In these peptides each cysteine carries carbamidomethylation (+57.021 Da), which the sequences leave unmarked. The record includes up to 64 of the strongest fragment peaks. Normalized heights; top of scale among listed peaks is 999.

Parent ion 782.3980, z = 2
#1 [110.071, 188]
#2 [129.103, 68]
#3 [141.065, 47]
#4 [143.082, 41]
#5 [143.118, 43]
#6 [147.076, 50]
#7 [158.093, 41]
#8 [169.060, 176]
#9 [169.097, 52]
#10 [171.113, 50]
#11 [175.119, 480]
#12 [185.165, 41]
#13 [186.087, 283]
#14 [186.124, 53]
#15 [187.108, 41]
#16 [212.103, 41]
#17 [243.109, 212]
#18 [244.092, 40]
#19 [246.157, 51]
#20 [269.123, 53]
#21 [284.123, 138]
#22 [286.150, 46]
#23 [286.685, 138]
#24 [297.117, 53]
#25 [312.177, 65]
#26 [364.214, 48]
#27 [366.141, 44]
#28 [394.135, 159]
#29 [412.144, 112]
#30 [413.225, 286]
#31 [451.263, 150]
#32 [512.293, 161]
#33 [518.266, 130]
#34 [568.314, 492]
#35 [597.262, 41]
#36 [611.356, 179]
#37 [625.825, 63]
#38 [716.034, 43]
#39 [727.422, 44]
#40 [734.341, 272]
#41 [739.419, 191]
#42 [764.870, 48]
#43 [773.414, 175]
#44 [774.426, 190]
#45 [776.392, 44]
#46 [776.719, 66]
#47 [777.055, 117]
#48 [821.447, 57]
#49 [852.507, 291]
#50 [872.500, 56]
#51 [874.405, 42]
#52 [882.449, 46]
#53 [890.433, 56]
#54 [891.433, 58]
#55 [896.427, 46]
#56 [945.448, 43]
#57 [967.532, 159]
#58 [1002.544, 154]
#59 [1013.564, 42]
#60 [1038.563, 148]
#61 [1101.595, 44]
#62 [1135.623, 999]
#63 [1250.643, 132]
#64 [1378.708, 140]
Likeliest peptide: GQGADPADLQVVTHR (almost certain)
Modified residues: none | Share of listed intensity explained: 64% | Protein match: Multifunctional fusion protein (glyQS, Q0RP65) | Species: Frankia alni | Order not fixed by the main ion series: G1-Q2
Interpreted peaks:
* 1135.623 = y10
* 568.314 = y10^2
* 175.119 = y1
* 852.507 = y7
* 413.225 = y3
* 186.087 = b2
* 243.109 = b3
* 739.419 = y6
* 110.071 = Imm-H
* 611.356 = y5
* 169.060 = b2-17
* 512.293 = y4
* 967.532 = y8
* 1038.563 = y9
* 1378.708 = y13
* 284.123 = int ADP
* 1250.643 = y11
* 412.144 = b5-17
* 312.177 = y2
* 625.825 = y11^2
* 297.117 = b4-17
* 169.097 = int PA
* 597.262 = b7
* 158.093 = a2
* 244.092 = int GAD

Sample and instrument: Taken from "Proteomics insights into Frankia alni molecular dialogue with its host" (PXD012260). Sample: Frankia alni ACN14a. Sample conditions: strain: ACN14a. The peptides result from digestion with trypsin. Which instrument? Q Exactive.